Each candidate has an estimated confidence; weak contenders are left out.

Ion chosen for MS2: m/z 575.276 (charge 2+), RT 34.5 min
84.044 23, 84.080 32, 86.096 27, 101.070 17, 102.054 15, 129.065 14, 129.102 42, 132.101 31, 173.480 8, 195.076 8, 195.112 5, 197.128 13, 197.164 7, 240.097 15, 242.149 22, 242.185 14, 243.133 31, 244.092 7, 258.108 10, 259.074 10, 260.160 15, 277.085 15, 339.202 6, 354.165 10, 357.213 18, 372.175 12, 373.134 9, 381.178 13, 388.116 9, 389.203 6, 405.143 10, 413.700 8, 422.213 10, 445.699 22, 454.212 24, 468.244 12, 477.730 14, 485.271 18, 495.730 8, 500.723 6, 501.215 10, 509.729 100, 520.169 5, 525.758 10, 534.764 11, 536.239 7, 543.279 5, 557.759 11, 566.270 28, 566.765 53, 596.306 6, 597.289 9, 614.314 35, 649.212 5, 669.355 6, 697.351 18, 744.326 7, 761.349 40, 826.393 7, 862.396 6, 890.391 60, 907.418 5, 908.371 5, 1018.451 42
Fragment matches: {"y1 +L": 132.101, "y2 +Q": 260.160, "y3 +E": 389.203, "y4 +M(ox)": 536.239, "y7 +DQE": 908.371, "b2 +KL": 242.185, "b3 +D": 357.213, "b4 +Q": 485.271, "b5 +E": 614.314, "b6 +M(ox)": 761.349, "b6++": 381.178, "b7 +E": 890.391, "b7++": 445.699, "b8 +Q": 1018.451, "b8++": 509.729, "y2-H2O": 242.149, "y2-NH3": 243.133, "y3-NH3": 372.175, "b3-H2O": 339.202, "b4-NH3": 468.244, "b5-H2O": 596.306, "b5-NH3": 597.289, "b6-CH4SO": 697.351, "b6-NH3": 744.326, "b7-CH4SO": 826.393, "b8-H2O++": 500.723, "b8-NH3++": 501.215, "a7": 862.396, "precursor-CH4SO++": 543.279, "precursor-H2O++": 566.270, "precursor-NH3++": 566.765, "int(QE-H2O)": 240.097, "int(DQ)": 244.092, "int(QE)": 258.108, "int(EM(ox)-H2O)": 259.074, "int(EM(ox))": 277.085, "int(DQE)": 373.134, "int(QEM(ox))": 405.143, "int(DQEM(ox))": 520.169, "Imm-E-H2O": 84.044, "Imm-K-NH3": 84.080, "Imm-L/I": 86.096, "Imm-Q": 101.070, "Imm-E": 102.054}
First choice: KLDQEM(ox)EQL (confident)
Calculated mass: 1148.5383 Da
Bond coverage: 7 of 8
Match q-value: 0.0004
Species: Homo sapiens
Precursor neutral mass: 1148.537 Da

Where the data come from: Source organism: Homo sapiens. Recorded for this sample: run type: fraction series; strain: SK-N-MC expressing HLA-A*02:01; material: cells; health: Ewing sarcoma; treatment: interferon gamma; dose: 100 IU/mL; time: 24 h; extract: HLA class I peptides (bb7.2 immunoprecipitation); fraction: 7. The experiment did not involve protease digestion of the sample. Measured on Orbitrap Fusion (HCD).